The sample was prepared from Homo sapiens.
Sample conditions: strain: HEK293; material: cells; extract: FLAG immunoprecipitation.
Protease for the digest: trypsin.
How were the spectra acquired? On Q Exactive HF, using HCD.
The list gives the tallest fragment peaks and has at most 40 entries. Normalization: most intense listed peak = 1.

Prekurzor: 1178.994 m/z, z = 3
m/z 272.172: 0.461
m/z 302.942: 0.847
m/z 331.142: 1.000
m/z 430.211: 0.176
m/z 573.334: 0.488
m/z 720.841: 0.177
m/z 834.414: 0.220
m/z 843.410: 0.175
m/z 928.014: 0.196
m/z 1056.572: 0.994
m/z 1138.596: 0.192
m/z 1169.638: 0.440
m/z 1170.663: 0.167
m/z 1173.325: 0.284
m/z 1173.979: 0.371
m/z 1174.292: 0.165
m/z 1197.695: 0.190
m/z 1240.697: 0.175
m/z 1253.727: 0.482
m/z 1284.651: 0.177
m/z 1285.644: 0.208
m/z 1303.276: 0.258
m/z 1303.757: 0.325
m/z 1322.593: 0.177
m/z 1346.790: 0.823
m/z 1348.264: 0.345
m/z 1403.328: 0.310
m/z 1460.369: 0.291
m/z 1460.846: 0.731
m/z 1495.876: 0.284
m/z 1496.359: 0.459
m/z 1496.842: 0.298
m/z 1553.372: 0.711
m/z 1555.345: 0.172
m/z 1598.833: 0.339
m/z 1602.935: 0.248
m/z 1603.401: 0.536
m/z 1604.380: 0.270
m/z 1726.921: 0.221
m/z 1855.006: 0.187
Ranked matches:
1) GC(cam)IVDANLSVLNLVIVKKGEKDIPGLTDTTVPR (0.90)
Molecular formula: C155H268N42O49S; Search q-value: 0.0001; Protein: Small ribosomal subunit protein eS6 (RPS6, P62753)
Matched peaks: 331.14 b3 | 1056.57 y10 | 1346.79 y25++ | 1553.37 y29++ | 573.33 y5 | 1253.73 y23++ | 272.17 y2 | 1169.64 y11 | 1598.83 y15 | 1403.33 y26++ | 1460.37 y27++ | 1173.33 parent-NH3+++ | 1495.88 y28++ | 1303.28 y24++ | 1602.94 y30++ | 1726.92 y16 | 928.01 y17++ | 1855.01 y17 | 430.21 b4 | 843.41 b8